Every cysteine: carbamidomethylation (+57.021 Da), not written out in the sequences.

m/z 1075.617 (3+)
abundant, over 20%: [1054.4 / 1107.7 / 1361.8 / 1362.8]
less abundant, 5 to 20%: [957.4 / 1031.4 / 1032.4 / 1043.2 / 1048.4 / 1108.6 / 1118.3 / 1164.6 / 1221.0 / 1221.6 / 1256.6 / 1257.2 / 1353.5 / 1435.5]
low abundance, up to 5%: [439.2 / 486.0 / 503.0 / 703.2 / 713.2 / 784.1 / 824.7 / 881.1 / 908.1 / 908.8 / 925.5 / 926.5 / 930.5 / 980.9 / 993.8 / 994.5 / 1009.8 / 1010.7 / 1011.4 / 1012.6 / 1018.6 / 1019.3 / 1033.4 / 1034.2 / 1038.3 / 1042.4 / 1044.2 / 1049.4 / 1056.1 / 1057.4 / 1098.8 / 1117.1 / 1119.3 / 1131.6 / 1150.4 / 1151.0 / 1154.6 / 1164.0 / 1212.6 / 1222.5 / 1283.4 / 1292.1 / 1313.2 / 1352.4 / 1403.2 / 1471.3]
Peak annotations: 925.5 -> y9; 1154.6 -> y11 +TK; 824.7 -> y15++; 881.1 -> y16++ +I; 1009.8 -> y19++ +GTV; 1107.7 -> y21++ +PV; 1221.6 -> y23++ +NI; 1256.6 -> y24++ +A; 1361.8 -> y26++ +PL; 1435.5 -> y27++ +M(ox); 957.4 -> y27+++; 503.0 -> b5; 1011.4 -> b10; 1098.8 -> y21-H2O++; 994.5 -> b10-NH3; 926.5 -> y9 13C
Ranked matches:
#1 IGNAM(ox)PLANIPVGTVIHNIETKPGKGGQLIR 0.99
Mods: oxidation on M5
Calculated monoisotopic mass: 3223.7863 Da
Cleavages seen: 10 of 30
From protein: Large ribosomal subunit protein uL2 (rplB, A0A2T5IPC1)
Organism: Trichococcus patagoniensis
Measured neutral mass: 3223.829 Da

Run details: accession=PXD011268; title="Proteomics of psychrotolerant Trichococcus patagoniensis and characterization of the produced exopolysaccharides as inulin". Species: Trichococcus patagoniensis. Conditions of this sample: strain: DSM 18806T; material: cells; treatment: growth at 0 °C; extract: French press lysate, in-gel tryptic digest; fraction: gel slice c. Protein cleavage by trypsin. For these measurements the instrument was LTQ Orbitrap and fragmentation was done by CID. Fragment m/z values are accurate only to about 0.5.